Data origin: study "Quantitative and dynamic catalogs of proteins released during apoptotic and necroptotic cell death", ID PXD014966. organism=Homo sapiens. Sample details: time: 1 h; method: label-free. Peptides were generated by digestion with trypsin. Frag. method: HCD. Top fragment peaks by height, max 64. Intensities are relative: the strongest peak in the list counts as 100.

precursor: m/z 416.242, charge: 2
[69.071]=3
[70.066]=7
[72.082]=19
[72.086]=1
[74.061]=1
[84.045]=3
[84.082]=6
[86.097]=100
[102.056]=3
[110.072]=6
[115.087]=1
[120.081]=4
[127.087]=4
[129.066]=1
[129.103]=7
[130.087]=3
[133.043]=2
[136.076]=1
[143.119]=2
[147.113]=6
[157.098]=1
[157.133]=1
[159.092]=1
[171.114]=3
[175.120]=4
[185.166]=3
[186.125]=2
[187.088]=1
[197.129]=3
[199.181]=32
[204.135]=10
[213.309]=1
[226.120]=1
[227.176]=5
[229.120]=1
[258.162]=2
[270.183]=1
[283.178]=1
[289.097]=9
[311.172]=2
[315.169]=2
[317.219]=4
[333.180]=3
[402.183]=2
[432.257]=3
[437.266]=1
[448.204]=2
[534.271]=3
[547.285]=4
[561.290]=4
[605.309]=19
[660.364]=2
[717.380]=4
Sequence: LIAGC(cam)IGK
Probability: 85%
Runners-up: ILAC(cam)GVAK (10%)
Modified residues: carbamidomethylation on C5
Molecular formula: C36H66N10O10S
Calculated monoisotopic mass: 830.4684 Da
Species: Homo sapiens
Order taken from the database: G4-C5
Marked peaks under the best match:
86.097 L/I immonium
199.181 a2
605.309 y6
204.135 y2
289.097 int(AGC(cam))
129.103 y1-H2O
84.082 K-NH3 immonium
147.113 y1
227.176 b2
317.219 y3
171.114 int(IG)
130.087 y1-NH3
534.271 y5
402.183 int(IAGC(cam))
133.043 C(cam) immonium
186.125 y2-H2O
143.119 int(IG-CO)
129.066 int(AG)